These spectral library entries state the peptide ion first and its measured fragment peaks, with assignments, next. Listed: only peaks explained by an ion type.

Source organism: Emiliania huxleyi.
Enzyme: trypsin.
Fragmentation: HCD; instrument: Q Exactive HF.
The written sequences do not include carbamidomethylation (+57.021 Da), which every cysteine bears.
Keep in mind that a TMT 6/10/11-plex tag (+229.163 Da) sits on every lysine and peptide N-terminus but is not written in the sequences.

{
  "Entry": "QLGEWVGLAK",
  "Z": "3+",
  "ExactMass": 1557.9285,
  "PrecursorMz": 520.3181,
  "masses": [143.118,159.092,171.113,230.170,330.234,358.229,376.276,443.318,447.313,471.313,528.335,560.398,617.419,629.382,657.377,815.462,843.456,999.546],
  "heights": [0.28,1.00,0.06,0.46,0.08,0.33,0.72,0.05,0.95,0.48,0.20,0.11,0.54,0.15,0.69,0.06,0.18,0.05],
  "ion": ["internal-LG-CO","W immonium","internal-LG","tag ion","a1","b1","y1","a2","y2","b2","b3","y3","y4","a4","b4","a5","b5","b7"]
}
Confidence: 99%

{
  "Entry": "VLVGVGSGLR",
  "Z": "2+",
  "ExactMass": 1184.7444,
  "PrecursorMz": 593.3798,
  "masses": [158.093,175.119,230.170,301.244,329.239,442.323,541.392,598.413,645.369,744.437,857.521],
  "heights": [0.09,0.29,1.00,0.18,0.30,0.13,0.06,0.10,0.05,0.04,0.06],
  "ion": ["y1-NH3","y1","tag ion","a1","b1","b2","b3","b4","y7","y8","y9"]
}
Confidence: 99%